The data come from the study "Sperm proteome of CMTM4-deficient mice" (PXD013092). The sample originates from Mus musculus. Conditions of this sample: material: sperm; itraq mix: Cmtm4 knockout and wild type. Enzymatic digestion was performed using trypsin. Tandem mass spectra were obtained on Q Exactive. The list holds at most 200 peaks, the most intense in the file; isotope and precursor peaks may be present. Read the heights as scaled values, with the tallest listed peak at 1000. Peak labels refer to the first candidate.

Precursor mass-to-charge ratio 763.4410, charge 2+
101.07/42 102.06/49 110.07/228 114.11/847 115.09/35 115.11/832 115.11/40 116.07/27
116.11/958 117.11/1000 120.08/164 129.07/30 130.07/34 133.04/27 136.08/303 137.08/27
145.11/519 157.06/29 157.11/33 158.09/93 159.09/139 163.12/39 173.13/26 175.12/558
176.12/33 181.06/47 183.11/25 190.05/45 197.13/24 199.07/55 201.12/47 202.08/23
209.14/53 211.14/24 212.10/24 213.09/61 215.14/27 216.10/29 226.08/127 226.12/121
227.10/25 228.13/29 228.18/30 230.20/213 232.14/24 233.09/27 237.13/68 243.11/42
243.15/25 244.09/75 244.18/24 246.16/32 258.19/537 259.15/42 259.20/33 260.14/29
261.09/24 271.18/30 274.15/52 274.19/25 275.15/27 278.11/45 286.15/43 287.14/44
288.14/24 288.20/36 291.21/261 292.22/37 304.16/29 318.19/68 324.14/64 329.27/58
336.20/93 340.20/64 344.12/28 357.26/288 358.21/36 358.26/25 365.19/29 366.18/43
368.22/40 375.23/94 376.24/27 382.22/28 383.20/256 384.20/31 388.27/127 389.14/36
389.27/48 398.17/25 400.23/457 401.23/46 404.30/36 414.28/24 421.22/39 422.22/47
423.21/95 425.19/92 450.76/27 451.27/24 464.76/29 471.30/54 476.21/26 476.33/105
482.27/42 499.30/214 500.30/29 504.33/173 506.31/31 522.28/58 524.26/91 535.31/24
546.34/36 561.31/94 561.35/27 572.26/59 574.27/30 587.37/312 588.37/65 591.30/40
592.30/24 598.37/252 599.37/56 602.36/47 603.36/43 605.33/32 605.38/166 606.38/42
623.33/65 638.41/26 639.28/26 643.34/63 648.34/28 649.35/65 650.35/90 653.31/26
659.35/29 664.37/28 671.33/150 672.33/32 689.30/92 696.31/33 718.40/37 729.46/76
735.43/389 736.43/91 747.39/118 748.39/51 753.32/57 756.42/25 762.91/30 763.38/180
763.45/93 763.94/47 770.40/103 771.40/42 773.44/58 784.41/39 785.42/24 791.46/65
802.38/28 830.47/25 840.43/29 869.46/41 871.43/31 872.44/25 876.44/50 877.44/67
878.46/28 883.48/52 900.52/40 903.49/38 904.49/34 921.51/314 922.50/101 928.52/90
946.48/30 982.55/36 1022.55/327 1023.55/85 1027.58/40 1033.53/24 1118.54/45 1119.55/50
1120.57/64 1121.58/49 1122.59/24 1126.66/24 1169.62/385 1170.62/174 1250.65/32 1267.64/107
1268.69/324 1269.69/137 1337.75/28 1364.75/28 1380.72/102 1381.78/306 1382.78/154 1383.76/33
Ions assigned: y1 +R = 175.12, y3 +PQ = 400.23, y4 +V = 499.30, y5 +V = 598.37, y6 +H = 735.43, y6²⁺ = 368.22, y7 +W = 921.51, y8 +T = 1022.55, y9 +F = 1169.62, y10 +V = 1268.69, b1 +(+144.10)-L = 258.19, b2 +V = 357.26, b3 +F = 504.33, b4 +T = 605.38, b5 +W = 791.46, b6 +H = 928.52, b6²⁺ = 464.76, b7 +V = 1027.58, b8 +V = 1126.66, y1-H2O = 157.11, y1-NH3 = 158.09, y2-NH3 = 286.15, y3-H2O = 382.22, y3-NH3 = 383.20, y4-NH3 = 482.27, y6-NH3 = 718.40, b4-H2O = 587.37, b5-H2O = 773.44, a1 = 230.20, a2 = 329.27, a3 = 476.33, a6 = 900.52, internal-VP = 197.13, internal-HV-CO = 209.14, internal-PQ = 226.12, internal-HV = 237.13, internal-TW-CO = 260.14, internal-TW = 288.14, internal-WH = 324.14, internal-HVV = 336.20, internal-WHV = 423.21, internal-TWH = 425.19, internal-WHVV = 522.28, internal-TWHV = 524.26, internal-FTWH = 572.26, Q immonium = 101.07, H immonium = 110.07, F immonium = 120.08, W immonium = 159.09, intact tag = 145.11, reporter = 114.11, reporter = 115.11, reporter = 115.11, reporter = 116.11, reporter = 117.11, y1 M+1 = 176.12, b1 M+1 = 259.20, b2 M+1 = 358.26, y3-NH3 M+1 = 384.20, y3 M+1 = 401.23, y4 M+1 = 500.30, b4-H2O M+1 = 588.37, y5 M+1 = 599.37, b4 M+1 = 606.38, y6 M+1 = 736.43, y7 M+1 = 922.50, y8 M+1 = 1023.55, y9 M+1 = 1170.62, y10 M+1 = 1269.69
Candidate: (+144.10)-LVFTWHVVPQR - 0.99
Modifications: an iTRAQ 4-plex tag on the N-terminus
Elemental formula: C71[13C]3H112N19[15N]O15
Mass error: -0.8 ppm
Intensity explained: 65%
Bond coverage: 9 of 10
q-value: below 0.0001
Source protein: Polypeptide N-acetylgalactosaminyltransferase 12 (Galnt12, Q8BGT9)
Position in protein: 278-288
Protein's organism: Mus musculus
Neutral mass: 1524.867 Da